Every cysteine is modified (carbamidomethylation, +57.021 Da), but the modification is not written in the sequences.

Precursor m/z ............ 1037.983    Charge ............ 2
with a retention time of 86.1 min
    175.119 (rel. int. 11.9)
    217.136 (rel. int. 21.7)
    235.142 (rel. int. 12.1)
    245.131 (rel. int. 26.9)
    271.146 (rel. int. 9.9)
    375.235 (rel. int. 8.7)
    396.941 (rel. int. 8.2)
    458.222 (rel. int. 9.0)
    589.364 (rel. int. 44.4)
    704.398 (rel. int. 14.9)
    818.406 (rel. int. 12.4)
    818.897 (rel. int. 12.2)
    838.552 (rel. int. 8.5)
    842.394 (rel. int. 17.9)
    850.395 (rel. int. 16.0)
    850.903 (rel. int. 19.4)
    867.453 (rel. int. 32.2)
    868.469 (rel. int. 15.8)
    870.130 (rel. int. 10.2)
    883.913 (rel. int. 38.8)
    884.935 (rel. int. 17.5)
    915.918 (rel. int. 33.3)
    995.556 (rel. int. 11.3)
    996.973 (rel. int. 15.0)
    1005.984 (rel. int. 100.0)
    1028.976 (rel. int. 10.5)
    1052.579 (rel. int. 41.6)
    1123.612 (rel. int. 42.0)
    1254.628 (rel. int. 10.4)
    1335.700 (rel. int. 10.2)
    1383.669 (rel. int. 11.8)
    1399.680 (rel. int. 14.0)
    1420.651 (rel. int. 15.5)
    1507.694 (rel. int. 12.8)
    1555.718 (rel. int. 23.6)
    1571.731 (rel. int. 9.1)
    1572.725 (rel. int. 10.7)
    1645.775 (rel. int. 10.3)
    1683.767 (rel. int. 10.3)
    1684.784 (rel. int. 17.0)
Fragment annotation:
175.12  y1
375.24  y3
589.36  y5
704.40  y6
867.45  y7
995.56  y8
1052.58  y9
1123.61  y10
1399.68  y12
1571.73  y14
850.40  y16(2+)
915.92  y17(2+)
245.13  b2
883.91  y17-CH4SO(2+)
217.14  a2
1005.98  parent-CH4SO(2+)
1028.98  parent-H2O(2+)
850.90  y16(2+)+i
1572.73  y14+i
Possible sequences: {"MLMGAGDEM[+15.9949]AGKYDLTSLR": "possible", "MLM[+15.9949]GAGDEMAGKYDLTSLR": "possible"}
Source protein: acetate--CoA ligase (BATR1942_12650, A0ABM5M020)
Position in protein: 309-327
Precursor neutral mass: 2073.951 Da

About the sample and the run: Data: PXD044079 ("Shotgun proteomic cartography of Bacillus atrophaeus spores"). In terms of species, the sample is from Bacillus atrophaeus ATCC 9372. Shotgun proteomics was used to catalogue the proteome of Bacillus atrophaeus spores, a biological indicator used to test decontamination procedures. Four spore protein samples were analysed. Sample details: strain: ATCC 9372; material: spores; extract: SDS-PAGE single band, trypsin digest. Proteolysis was carried out with trypsin. Recorded on Q Exactive HF.